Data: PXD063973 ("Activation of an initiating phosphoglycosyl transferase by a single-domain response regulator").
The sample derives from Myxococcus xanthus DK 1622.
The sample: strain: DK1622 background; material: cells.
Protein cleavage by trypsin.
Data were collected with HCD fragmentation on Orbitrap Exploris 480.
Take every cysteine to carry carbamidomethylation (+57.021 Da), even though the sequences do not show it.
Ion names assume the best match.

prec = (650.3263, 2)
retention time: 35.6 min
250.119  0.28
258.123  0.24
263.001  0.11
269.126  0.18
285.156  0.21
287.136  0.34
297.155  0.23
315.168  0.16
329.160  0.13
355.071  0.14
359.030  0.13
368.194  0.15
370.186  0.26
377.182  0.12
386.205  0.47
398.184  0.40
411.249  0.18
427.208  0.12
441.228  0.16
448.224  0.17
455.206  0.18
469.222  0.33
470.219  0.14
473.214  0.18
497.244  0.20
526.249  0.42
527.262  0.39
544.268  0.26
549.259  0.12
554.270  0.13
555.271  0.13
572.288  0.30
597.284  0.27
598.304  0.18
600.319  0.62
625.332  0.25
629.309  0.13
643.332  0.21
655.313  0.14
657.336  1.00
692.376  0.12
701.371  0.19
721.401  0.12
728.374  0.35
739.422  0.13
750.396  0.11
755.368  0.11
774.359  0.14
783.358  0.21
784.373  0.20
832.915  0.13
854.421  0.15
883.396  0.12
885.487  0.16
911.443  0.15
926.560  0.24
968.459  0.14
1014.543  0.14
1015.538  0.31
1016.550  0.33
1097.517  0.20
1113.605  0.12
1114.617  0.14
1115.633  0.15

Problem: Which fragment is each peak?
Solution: 600.319: y6; 657.336: y7 +G; 728.374: y8 +A; 315.168: b3 +VSQ; 386.205: b4 +A; 572.288: b5 +W; 643.332: b6 +A; 854.421: b9 +GPG; 1097.517: b11 +WG; 297.155: b3-H2O; 368.194: b4-H2O; 554.270: b5-H2O; 269.126: int SQA-H2O; 287.136: int SQA; 329.160: int AWA; 398.184: int GPGW; 469.222: int PGWGA; 473.214: int SQAW

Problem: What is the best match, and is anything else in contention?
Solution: VSQAWAGPGWGAL (confidence 0.99)

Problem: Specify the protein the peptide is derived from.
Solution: Rhs element Vgr family protein (MXAN_4800, Q1D312), residues 421 to 433.

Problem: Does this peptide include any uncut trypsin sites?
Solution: None were missed.

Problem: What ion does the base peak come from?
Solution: Ion: y7. m/z: 657.336. Corresponds to the last 7 residues (GPGWGAL), charge 1+.

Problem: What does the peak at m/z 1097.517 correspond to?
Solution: The peak at m/z 1097.517 is assigned to b11, which represents the first 11 residues (VSQAWAGPGWG), charge 1+.